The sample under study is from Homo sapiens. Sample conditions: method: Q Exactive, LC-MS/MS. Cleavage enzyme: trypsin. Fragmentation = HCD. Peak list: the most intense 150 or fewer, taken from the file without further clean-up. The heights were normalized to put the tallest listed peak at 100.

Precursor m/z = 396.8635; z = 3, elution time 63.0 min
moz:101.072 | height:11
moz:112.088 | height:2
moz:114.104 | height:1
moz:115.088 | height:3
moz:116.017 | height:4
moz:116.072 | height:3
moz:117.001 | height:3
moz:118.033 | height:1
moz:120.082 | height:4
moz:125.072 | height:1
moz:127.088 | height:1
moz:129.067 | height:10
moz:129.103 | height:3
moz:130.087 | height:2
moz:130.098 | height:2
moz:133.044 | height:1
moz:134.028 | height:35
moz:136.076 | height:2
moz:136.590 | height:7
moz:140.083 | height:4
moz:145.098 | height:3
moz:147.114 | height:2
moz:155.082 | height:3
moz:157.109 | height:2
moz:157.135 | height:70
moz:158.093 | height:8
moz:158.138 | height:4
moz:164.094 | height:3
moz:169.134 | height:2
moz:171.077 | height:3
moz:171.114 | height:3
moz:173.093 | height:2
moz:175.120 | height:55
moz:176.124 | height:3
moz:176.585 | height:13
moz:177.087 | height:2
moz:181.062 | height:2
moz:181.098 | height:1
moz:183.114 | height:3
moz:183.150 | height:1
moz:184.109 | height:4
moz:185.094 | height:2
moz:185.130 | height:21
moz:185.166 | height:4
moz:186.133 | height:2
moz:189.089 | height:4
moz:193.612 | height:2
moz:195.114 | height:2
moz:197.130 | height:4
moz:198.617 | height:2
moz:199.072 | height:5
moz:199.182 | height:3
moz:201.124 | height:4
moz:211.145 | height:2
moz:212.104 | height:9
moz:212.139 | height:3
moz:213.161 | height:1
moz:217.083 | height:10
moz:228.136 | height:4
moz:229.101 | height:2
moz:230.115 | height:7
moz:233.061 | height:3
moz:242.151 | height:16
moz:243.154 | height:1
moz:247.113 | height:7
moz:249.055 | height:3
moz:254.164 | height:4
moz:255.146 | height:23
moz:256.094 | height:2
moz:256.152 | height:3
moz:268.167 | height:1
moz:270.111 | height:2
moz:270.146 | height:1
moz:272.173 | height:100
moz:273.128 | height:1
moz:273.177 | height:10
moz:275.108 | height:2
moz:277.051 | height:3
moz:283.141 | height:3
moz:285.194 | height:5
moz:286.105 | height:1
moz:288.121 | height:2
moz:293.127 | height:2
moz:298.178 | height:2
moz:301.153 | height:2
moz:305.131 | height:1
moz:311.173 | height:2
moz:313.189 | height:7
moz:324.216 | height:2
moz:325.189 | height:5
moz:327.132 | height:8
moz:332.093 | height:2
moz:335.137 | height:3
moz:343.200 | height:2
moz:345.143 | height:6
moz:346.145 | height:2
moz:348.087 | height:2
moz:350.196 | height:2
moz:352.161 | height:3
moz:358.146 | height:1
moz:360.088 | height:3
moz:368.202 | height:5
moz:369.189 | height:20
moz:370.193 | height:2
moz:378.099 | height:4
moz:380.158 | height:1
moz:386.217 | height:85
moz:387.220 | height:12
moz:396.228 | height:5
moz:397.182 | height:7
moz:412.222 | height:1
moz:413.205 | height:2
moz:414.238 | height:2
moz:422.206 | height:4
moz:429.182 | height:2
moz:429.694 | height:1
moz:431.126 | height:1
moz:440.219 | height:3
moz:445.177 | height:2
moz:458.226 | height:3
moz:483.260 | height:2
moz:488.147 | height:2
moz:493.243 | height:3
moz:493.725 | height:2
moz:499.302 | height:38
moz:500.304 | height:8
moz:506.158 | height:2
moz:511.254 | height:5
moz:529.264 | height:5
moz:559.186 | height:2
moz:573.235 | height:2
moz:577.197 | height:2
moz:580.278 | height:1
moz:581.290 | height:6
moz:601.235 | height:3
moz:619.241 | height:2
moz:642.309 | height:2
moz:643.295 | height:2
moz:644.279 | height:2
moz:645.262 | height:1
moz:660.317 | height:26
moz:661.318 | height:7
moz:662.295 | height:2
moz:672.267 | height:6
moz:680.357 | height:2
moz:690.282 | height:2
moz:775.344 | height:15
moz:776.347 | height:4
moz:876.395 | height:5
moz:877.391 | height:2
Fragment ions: y2 = 272.17; a2 = 157.14; y1 = 175.12; y5 = 660.32; y2-NH3 = 255.15; b2 = 185.13; y3-H2O = 369.19; b3 = 242.15; y6 = 775.34; GA-CO internal = 101.07; GA internal = 129.07; y2 13C = 273.18; TD internal = 217.08; GAT-H2O internal = 212.10; y1-NH3 = 158.09; y2^2+ = 136.59; y5 13C = 661.32; GAT internal = 230.12; b4 = 313.19; GATD internal = 345.14; TD-H2O internal = 199.07; b6 = 529.26; b6-H2O = 511.25; y7 = 876.40; a4 = 285.19; y6 13C = 776.35; TD-CO internal = 189.09; y2-H2O = 254.16; a2 13C = 158.14; LG internal = 171.11; AT-CO internal = 145.10; y2-NH3 13C = 256.15; AT-H2O internal = 155.08; y1 13C = 176.12; y3-H2O 13C = 370.19; AT internal = 173.09; GATD internal 13C = 346.15; immonium R-NH3 = 112.09; b5 = 414.24; LGAT internal = 343.20; b2 13C = 186.13; y4-NH3 = 483.26; y1-H2O = 157.11; ATD-H2O internal = 270.11; y5-NH3 = 643.30; ATD internal = 288.12; y7 13C = 877.39; y9-H2O^2+ = 493.73; y7-H2O^2+ = 429.69; immonium C(cam) = 133.04; b3 13C = 243.15
Suggested sequence: ALGATDC[Carbamidomethyl]LN[Deamidated]PR
Conf.: 0.99
Runners-up: none found
Modified residues: carbamidomethylation on C7 and deamidation on N9
Chemical formula: C48H81N15O18S
Calculated monoisotopic mass: 1187.5605 Da
Precursor mass error: +6.9 ppm
Cleavages seen: 7 of 10
Protein's organism: Homo sapiens
Precursor neutral mass: 1187.569 Da
Stretches of unproven order: A1-L2, C7-N9